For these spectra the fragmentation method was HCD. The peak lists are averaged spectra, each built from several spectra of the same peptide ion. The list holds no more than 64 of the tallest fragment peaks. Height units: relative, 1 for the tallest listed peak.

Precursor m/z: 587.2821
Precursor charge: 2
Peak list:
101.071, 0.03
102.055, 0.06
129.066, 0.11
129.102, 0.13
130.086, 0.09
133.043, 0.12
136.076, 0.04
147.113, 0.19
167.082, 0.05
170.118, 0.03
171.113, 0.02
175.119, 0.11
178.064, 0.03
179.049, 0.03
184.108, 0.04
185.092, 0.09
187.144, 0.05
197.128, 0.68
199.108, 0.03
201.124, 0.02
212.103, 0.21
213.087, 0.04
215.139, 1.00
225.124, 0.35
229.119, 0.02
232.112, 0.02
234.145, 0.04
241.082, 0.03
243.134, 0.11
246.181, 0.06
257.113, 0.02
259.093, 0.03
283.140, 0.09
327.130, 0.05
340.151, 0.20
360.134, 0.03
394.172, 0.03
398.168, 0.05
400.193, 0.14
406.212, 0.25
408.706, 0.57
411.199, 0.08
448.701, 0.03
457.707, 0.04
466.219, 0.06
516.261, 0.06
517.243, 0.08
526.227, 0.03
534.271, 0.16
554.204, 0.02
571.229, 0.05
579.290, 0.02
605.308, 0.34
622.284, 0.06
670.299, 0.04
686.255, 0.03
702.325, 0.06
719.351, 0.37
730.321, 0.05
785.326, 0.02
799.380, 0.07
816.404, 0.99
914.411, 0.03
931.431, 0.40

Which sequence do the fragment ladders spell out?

The precursor sits at m/z 587.2821 with charge 2+, so the neutral mass is 1172.550 Da.

y series (read from the C-terminus; start 19.018, water plus a proton):
y1 147.113: +128.095 = K
y2 246.181: +99.068 = V
y 406.212: +160.031 = perhaps C + G (order unknown)
y 534.271: +128.059 = Q
y 605.308: +71.037 = A
y 719.351: +114.043 = N
y 816.404: +97.053 = P
y 931.431: +115.027 = D
What remains between the final y ion and the whole peptide (MH+)? 242.13 = perhaps E + L/I, or K + N (order unknown)

Reading, N- to C-terminus: (242.13 Da)DPNAQ(160.031 Da)VK (unresolved stretches are given as masses).

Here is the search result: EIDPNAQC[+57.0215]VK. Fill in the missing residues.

EI accounts for the 242.13 gap (calc. 242.127).
C[+57.0215] accounts for the 160.031 gap (calc. 160.031).
Calculated mass 1172.550 Da; observed 1172.550 Da.

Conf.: 0.99
Peak assignments: 215.139 -> a2; 816.404 -> y7; 408.706 -> y7++; 931.431 -> y8; 719.351 -> y6; 225.124 -> b2-H2O; 605.308 -> y5; 406.212 -> y3; 212.103 -> int PN; 340.151 -> b3-H2O; 147.113 -> y1; 534.271 -> y4; 400.193 -> y7-NH3++; 129.102 -> y1-H2O; 133.043 -> C(cam) immonium; 243.134 -> b2; 130.086 -> y1-NH3; 185.092 -> int DP-CO; 283.140 -> int PNA; 411.199 -> int PNAQ; 517.243 -> y4-NH3; 799.380 -> y7-NH3; 102.055 -> a1; 516.261 -> y4-H2O; 246.181 -> y2; 702.325 -> y6-NH3; 466.219 -> y8++; 622.284 -> b6-H2O; 571.229 -> int PNAQC[+57.0215]; 398.168 -> int DPNA; 327.130 -> int DPN; 213.087 -> int DP; 670.299 -> int PNAQC[+57.0215]V; 457.707 -> y8-NH3++; 184.108 -> int PN-CO; 914.411 -> y8-NH3; 101.071 -> Q immonium; 360.134 -> int AQC[+57.0215]; 229.119 -> int ID; 201.124 -> int ID-CO